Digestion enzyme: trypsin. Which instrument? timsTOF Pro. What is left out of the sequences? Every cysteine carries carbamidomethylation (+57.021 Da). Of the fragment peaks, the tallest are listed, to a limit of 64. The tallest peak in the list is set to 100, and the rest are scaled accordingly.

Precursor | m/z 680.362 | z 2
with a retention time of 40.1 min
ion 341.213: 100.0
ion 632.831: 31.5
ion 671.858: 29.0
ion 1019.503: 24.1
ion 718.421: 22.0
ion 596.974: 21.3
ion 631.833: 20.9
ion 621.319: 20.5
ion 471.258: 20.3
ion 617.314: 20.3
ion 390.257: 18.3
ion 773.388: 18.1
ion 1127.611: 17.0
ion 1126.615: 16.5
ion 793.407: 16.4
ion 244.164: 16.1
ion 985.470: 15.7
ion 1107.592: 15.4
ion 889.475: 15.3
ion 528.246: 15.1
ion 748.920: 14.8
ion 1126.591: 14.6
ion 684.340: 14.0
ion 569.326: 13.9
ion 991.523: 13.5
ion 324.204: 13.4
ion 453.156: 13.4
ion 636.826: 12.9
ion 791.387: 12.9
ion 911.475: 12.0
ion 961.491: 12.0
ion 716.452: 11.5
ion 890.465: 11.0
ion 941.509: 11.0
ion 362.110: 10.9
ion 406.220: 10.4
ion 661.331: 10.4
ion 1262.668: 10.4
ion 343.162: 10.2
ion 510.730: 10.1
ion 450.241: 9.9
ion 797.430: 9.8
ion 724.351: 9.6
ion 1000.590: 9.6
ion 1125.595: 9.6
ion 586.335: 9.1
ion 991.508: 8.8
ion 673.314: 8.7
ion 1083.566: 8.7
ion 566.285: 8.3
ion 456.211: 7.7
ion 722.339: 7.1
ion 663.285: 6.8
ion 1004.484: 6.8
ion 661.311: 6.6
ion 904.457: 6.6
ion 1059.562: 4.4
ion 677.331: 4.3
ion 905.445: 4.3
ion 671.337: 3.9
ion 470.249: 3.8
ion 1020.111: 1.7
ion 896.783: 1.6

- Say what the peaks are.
  341.213 [y3] | 671.858 [p-NH3²⁺] | 1019.503 [b9] | 631.833 [y11²⁺] | 773.388 [b7-H2O] | 244.164 [y2] | 1107.592 [y10-H2O] | 569.326 [y5] | 791.387 [b7] | 911.475 [y8] | 890.465 [b8] | 1262.668 [y11] | 797.430 [y7] | 1125.595 [y10] | 991.508 [a9] | 470.249 [y4]

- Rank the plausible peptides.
  PHTINDLVEPPK
Certainty: 0.99
Lower-ranked matches: nothing close

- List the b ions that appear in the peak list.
  b7, b8 and b9.

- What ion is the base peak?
  At m/z 341.213: y3, corresponding to the last 3 residues (PPK), charge 1+.

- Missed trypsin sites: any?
  Zero.

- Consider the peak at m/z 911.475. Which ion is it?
  The signal at m/z 911.475 corresponds to y8, namely the last 8 residues (NDLVEPPK), charge 1+.